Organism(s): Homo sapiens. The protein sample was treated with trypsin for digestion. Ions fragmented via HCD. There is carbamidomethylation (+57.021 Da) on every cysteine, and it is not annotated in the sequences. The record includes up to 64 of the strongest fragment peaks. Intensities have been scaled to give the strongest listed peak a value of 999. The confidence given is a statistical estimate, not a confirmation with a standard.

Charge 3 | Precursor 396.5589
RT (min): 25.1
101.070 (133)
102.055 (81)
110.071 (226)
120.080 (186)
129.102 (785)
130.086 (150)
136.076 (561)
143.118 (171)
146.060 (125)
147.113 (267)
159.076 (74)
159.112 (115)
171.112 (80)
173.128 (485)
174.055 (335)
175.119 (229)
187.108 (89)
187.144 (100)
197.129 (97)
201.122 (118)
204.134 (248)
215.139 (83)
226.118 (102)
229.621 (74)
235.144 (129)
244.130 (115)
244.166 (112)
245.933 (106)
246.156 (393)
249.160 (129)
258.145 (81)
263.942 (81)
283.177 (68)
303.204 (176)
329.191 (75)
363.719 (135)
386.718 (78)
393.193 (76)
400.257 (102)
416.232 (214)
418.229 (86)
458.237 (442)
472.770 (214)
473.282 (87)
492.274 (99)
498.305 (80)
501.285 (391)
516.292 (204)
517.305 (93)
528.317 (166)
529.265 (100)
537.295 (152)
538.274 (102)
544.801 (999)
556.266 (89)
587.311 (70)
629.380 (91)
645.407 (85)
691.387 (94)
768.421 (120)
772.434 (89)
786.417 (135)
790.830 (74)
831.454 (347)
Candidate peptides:
1) VSGLGEKVDVGK [99%]
Modified residues: none
Organism: Homo sapiens
Observed mass: 1186.655 Da
Order not shown by the fragments: G5-K7
Assignments:
  544.80 y11 2+
  129.10 y1-H2O
  501.29 y10 2+
  831.45 y8
  147.11 y1
  204.13 y2
  472.77 y9 2+
  416.23 y8 2+
  303.20 y3
  130.09 y1-NH3
  159.11 a2
  244.13 b3
  226.12 b3-H2O
  492.27 y10-H2O 2+
  517.31 y5
  187.11 b2
  418.23 y4
  102.06 Imm-E
  258.15 int. SGL